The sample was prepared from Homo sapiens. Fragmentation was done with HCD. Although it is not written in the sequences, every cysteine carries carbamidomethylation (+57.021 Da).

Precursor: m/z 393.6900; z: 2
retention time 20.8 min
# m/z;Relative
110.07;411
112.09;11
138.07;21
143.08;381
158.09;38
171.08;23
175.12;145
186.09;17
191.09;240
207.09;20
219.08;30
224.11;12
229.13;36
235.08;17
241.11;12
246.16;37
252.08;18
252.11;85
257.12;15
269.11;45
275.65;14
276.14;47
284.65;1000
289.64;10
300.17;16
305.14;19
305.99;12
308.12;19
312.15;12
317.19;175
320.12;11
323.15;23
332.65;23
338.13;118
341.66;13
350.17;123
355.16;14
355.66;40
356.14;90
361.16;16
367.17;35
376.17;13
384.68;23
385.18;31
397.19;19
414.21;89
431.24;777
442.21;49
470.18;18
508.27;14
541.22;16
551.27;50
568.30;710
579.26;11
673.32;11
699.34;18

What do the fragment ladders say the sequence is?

Precursor: m/z 393.6900; charge: 2+; neutral mass: 785.365 Da.

Reading the y ions from the C-terminus, with water plus a proton (19.018) as the start:
y1 175.12: +156.10 = R
y2 246.16: +71.04 = A
y3 317.19: +71.03 = A
y4 431.24: +114.05 = N
y5 568.30: +137.06 = H
y6 699.34: +131.04 = M
From the last y ion to the whole peptide (MH+): 87.03 = S

Starting from a proton (1.007), the b series reads from the N-terminus:
b2 219.08: +218.07 = a gap, perhaps A + M(+15.99), or M + S
b3 356.14: +137.06 = H
b4 470.18: +114.04 = N
b5 541.22: +71.04 = A
MH+ less water exceeds the last b ion by 227.14, corresponding to a gap, perhaps A + R, or L/I + N, or Q + V

SMHNAAR, calculated mass 785.360 Da, is the peptide that was matched.

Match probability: 0.99
Ion assignments: {"175.12": "y1", "246.16": "y2", "317.19": "y3", "431.24": "y4", "568.30": "y5", "284.65": "y5^2", "699.34": "y6", "350.17": "y6^2", "219.08": "b2", "356.14": "b3", "470.18": "b4", "541.22": "b5", "158.09": "y1-NH3", "229.13": "y2-NH3", "300.17": "y3-NH3", "414.21": "y4-NH3", "551.27": "y5-NH3", "276.14": "y5-NH3^2", "341.66": "y6-NH3^2", "338.13": "b3-H2O", "191.09": "a2", "384.68": "parent-H2O^2", "385.18": "parent-NH3^2", "143.08": "int AA", "186.09": "int NA", "224.11": "int HN-CO", "241.11": "int MH-CO", "252.11": "int HN", "257.12": "int NAA", "269.11": "int MH", "323.15": "int HNA", "110.07": "imm H", "112.09": "imm R-NH3"}